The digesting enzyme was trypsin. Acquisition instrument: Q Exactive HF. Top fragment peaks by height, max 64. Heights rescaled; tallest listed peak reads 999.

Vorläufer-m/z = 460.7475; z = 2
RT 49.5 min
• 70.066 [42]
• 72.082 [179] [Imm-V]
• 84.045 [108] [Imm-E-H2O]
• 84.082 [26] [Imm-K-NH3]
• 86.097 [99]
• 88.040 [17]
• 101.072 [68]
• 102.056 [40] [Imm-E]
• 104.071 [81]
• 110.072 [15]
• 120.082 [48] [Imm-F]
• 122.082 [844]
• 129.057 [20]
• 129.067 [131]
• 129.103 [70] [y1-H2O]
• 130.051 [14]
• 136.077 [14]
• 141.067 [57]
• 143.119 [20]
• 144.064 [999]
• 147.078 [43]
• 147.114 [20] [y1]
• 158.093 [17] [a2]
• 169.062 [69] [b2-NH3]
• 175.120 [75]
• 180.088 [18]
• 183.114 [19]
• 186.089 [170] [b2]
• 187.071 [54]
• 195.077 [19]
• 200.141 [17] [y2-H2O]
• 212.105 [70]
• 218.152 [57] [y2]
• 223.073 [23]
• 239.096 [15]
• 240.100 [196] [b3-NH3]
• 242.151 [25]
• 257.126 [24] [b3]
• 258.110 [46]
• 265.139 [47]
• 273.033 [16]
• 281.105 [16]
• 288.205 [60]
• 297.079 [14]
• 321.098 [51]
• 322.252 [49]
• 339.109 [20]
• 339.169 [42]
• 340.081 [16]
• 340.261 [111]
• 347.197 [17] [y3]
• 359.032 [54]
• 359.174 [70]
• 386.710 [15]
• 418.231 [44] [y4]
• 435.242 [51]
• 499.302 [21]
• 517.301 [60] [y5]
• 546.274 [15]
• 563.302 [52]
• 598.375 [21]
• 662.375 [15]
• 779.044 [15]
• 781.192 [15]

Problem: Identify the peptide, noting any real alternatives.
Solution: {"ANAFVAEAK": "very high"}

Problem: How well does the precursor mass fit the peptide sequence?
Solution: Error +4.5 ppm vs. calculated m/z 460.7454.

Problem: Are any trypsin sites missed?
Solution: None.